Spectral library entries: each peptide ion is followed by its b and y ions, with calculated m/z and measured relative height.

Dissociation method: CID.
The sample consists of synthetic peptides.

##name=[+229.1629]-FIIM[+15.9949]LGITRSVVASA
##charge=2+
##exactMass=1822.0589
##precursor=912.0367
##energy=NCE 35
m/z|Height|Annotation
345.201|1|y7++
347.193|2|y4+
377.239|25|b1+
446.261|1|y5+
452.267|1|y9++
480.777|6|y10++
490.323|37|b2+
533.293|2|y6+
537.319|2|y11++
603.407|38|b3+
610.837|2|y12++
645.894|11|b9++
667.379|5|y13++
689.394|37|y7+
723.921|11|y14++
738.944|28|b11++
750.442|20|b4+
788.478|100|b12++
790.442|22|y8+
823.997|85|b13++
863.526|24|b5+
867.513|94|b14++
920.548|8|b6+
960.547|42|y10+
1033.632|16|b7+
1073.631|26|y11+
1134.679|6|b8+
1220.667|17|y12+
1290.781|2|b9+
1333.751|17|y13+
1377.812|2|b10+
1446.835|12|y14+
1476.881|4|b11+
1575.949|3|b12+

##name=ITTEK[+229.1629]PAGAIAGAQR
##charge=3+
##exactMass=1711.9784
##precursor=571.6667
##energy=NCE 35
m/z|Height|Annotation
175.119|5|y1+
187.611|3|y3++
215.139|5|b2+
216.122|2|y4++
303.178|3|y2+
308.182|2|y6++
316.187|1|b3+
372.212|1|y8++
374.215|4|y3+
401.747|55|b5++
431.236|31|y4+
445.229|16|b4+
450.274|6|b6++
456.257|98|y10++
485.792|19|b7++
502.273|33|y5+
514.303|22|b8++
549.821|54|b9++
606.363|32|b10++
615.357|18|y6+
634.885|15|y11++
641.882|39|b11++
670.393|8|b12++
686.394|11|y7+
699.407|11|y12++
705.911|6|b13++
743.416|23|y8+
749.931|25|y13++
769.941|5|b14++
800.454|3|y14++
802.487|46|b5+
814.453|6|y9+
899.540|1|b6+
911.506|100|y10+

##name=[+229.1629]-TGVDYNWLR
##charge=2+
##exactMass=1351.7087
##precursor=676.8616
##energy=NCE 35
m/z|Height|Annotation
331.218|3|b1+
388.239|4|b2+
474.282|4|y3+
487.308|6|b3+
588.325|2|y4+
602.335|84|b4+
751.389|100|y5+
765.398|5|b5+
866.416|8|y6+
879.441|25|b6+
965.484|2|y7+
1022.505|13|y8+
1065.520|14|b7+
1178.604|14|b8+

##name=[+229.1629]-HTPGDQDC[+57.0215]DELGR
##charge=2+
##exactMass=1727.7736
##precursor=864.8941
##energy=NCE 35
m/z|Height|Annotation
345.224|10|y3+
367.229|23|b1+
468.277|42|b2+
474.267|48|y4+
565.330|1|b3+
570.751|2|b8++
589.294|5|y5+
622.351|2|b4+
628.264|4|b9++
631.259|2|y11++
681.783|4|y12++
692.785|14|b10++
737.378|84|b5+
749.325|75|y6+
777.838|6|b12++
980.464|41|b7+
992.410|73|y8+
1107.437|3|y9+
1140.494|2|b8+
1164.459|9|y10+
1255.521|35|b9+
1261.511|100|y11+
1362.559|32|y12+
1384.564|10|b10+
1497.648|2|b11+
1554.669|5|b12+

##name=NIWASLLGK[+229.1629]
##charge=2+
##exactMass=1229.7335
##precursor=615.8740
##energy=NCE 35
m/z|Height|Annotation
228.134|1|b2+
376.276|20|y1+
414.214|4|b3+
433.297|100|y2+
485.251|7|b4+
502.311|16|y7++
546.381|45|y3+
558.853|1|y8++
572.283|5|b5+
659.465|6|y4+
685.367|18|b6+
746.497|11|y5+
798.451|44|b7+
817.534|6|y6+
855.472|8|b8+
1003.614|5|y7+

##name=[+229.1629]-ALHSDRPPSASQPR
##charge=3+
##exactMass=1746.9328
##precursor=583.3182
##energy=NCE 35
m/z|Height|Annotation
175.119|7|y1+
200.619|1|y3++
272.172|8|y2+
276.179|5|b3++
301.207|12|b1+
319.695|7|b4++
371.696|8|y7++
377.208|17|b5++
400.230|1|y3+
414.291|14|b2+
420.222|38|y8++
455.259|100|b6++
487.262|11|y4+
498.273|88|y9++
503.785|11|b7++
551.350|44|b3+
552.312|24|b8++
555.786|15|y10++
558.299|19|y5+
595.828|4|b9++
599.302|11|y11++
631.346|6|b10++
638.382|4|b4+
645.331|10|y6+
667.832|17|y12++
674.862|8|b11++
724.374|25|y13++
738.891|65|b12++
742.384|17|y7+
753.409|60|b5+
787.418|20|b13++
839.437|73|y8+
909.510|4|b6+

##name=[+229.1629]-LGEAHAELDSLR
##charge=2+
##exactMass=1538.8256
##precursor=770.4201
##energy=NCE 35
m/z|Height|Annotation
288.203|3|y2+
343.254|12|b1+
375.235|74|y3+
400.276|9|b2+
404.729|5|b6++
469.251|12|b7++
490.262|7|y4+
506.265|2|y9++
525.793|10|b8++
529.318|47|b3+
583.306|23|b9++
599.297|4|y11++
600.355|29|b4+
603.346|35|y5+
626.822|16|b10++
683.364|4|b11++
732.389|10|y6+
737.414|43|b5+
803.426|18|y7+
808.451|13|b6+
937.494|36|b7+
940.485|31|y8+
1011.522|42|y9+
1050.578|10|b8+
1140.564|6|y10+
1165.605|100|b9+
1197.586|37|y11+
1252.637|5|b10+
1365.721|13|b11+

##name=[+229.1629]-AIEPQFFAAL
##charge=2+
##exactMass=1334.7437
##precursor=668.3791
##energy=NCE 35
m/z|Height|Annotation
274.176|1|y3+
414.291|1|b2+
421.245|2|y4+
543.334|4|b3+
568.313|52|y5+
640.387|100|b4+
768.445|4|b5+
793.424|2|y7+
915.514|7|b6+
1062.582|5|b7+
1133.619|2|b8+

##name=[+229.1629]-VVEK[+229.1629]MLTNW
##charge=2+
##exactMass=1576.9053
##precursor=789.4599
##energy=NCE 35
m/z|Height|Annotation
319.140|2|y2+
329.239|10|b1+
428.307|6|b2+
457.807|10|b4++
523.328|16|b5++
557.350|9|b3+
579.870|37|b6++
630.393|15|b7++
664.312|1|y5+
687.415|100|b8++
914.608|4|b4+
1021.570|8|y6+
1045.648|5|b5+
1150.613|6|y7+
1158.732|6|b6+
1249.681|12|y8+
1259.780|3|b7+

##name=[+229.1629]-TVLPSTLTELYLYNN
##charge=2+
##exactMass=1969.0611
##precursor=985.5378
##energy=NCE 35
m/z|Height|Annotation
410.167|15|y3+
430.286|15|b2+
523.251|20|y4+
543.370|45|b3+
686.314|25|y5+
727.455|10|b5+
799.398|30|y6+
828.503|35|b6+
928.441|85|y7+
941.587|100|b7+
1029.489|10|y8+
1042.635|40|b8+
1142.573|10|y9+
1171.677|40|b9+
1284.761|55|b10+
1330.652|10|y11+
1427.705|20|y12+
1447.825|65|b11+
1540.789|15|y13+
1560.909|50|b12+
1723.972|10|b13+